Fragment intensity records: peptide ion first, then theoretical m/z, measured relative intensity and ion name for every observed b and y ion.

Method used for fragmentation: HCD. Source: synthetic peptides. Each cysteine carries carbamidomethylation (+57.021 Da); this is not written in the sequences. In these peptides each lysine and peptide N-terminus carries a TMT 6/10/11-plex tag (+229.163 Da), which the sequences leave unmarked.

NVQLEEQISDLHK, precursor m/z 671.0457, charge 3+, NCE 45
257.171 (31) = y2(2+)
313.713 (2) = y3(2+)
344.213 (48) = b1
376.276 (86) = y1
414.742 (1) = y5(2+)
443.282 (53) = b2
513.335 (36) = y2
571.340 (100) = b3
626.419 (15) = y3
684.424 (40) = b4
741.446 (4) = y4
813.467 (37) = b5
828.478 (12) = y5
942.509 (19) = b6
1070.568 (5) = b7
1183.652 (1) = b8

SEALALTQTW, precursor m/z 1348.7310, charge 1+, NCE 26
306.145 (1) = y2
317.202 (2) = b1
446.245 (10) = b2
517.282 (15) = b3
630.366 (41) = b4
701.403 (75) = b5
814.487 (100) = b6
832.456 (2) = y7
915.535 (63) = b7
1032.536 (1) = y9
1043.593 (61) = b8
1144.641 (69) = b9

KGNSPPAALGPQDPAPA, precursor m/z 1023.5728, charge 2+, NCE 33
187.108 (66) = y2
258.145 (5) = y3
355.198 (16) = y4
470.225 (5) = y5
587.428 (8) = b1
591.356 (38) = b8(2+)
644.450 (3) = b2
647.898 (35) = b9(2+)
676.409 (39) = b10(2+)
695.336 (8) = y7
724.935 (2) = b11(2+)
752.357 (10) = y8
758.492 (9) = b3
788.964 (13) = b12(2+)
845.525 (25) = b4
846.478 (100) = b13(2+)
865.441 (2) = y9
895.004 (8) = b14(2+)
930.523 (21) = b15(2+)
942.577 (2) = b5
1110.667 (14) = b7
1181.704 (27) = b8
1201.621 (3) = y13
1294.788 (27) = b9
1351.810 (19) = b10
1576.921 (3) = b12
1691.948 (5) = b13

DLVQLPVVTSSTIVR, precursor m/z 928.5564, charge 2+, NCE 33
175.119 (23) = y1
274.187 (3) = y2
345.197 (60) = b1
387.271 (3) = y3
458.281 (57) = b2
488.319 (1) = y4
557.350 (63) = b3
575.351 (4) = y5
662.383 (4) = y6
685.408 (96) = b4
763.431 (9) = y7
798.492 (64) = b5
862.499 (7) = y8
895.545 (1) = b6
961.568 (4) = y9
994.613 (9) = b7
1058.620 (100) = y10
1093.682 (5) = b8
1171.704 (23) = y11
1281.762 (3) = b10
1299.763 (28) = y12
1398.832 (14) = y13
1511.916 (10) = y14
1681.994 (2) = b14

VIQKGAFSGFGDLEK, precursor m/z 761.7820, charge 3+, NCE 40
329.239 (100) = b1
376.276 (97) = y1
442.323 (49) = b2
464.323 (13) = b4(2+)
492.834 (25) = b5(2+)
505.318 (43) = y2
528.352 (38) = b6(2+)
570.381 (38) = b3
601.887 (29) = b7(2+)
618.402 (82) = y3
645.403 (22) = b8(2+)
673.913 (23) = b9(2+)
747.448 (9) = b10(2+)
775.958 (7) = b11(2+)
790.451 (43) = y5
833.472 (66) = b12(2+)
857.482 (8) = y12(2+)
890.014 (8) = b13(2+)
921.512 (9) = y13(2+)
927.639 (9) = b4
937.519 (15) = y6
954.535 (10) = b14(2+)
978.054 (20) = y14(2+)
984.661 (8) = b5
994.541 (29) = y7
1081.573 (30) = y8
1228.641 (17) = y9
1289.798 (4) = b8
1299.678 (8) = y10
1356.700 (25) = y11
1665.937 (6) = b12

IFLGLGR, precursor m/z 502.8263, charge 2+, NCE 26
175.119 (60) = y1
232.140 (5) = y2
343.254 (74) = b1
402.246 (20) = y4
490.323 (30) = b2
515.330 (21) = y5
603.407 (33) = b3
660.428 (71) = b4
662.398 (100) = y6
773.512 (79) = b5
830.534 (70) = b6

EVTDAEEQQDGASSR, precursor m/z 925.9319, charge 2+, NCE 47
175.119 (38) = y1
262.151 (11) = y2
349.183 (7) = y3
359.213 (97) = b1
420.220 (5) = y4
458.281 (24) = b2
477.242 (100) = y5
559.329 (9) = b3
592.269 (5) = y6
674.356 (52) = b4
720.327 (2) = y7
745.393 (17) = b5
848.386 (4) = y8
874.436 (15) = b6
977.428 (4) = y9
1003.478 (6) = b7
1131.537 (1) = b8
1177.508 (7) = y11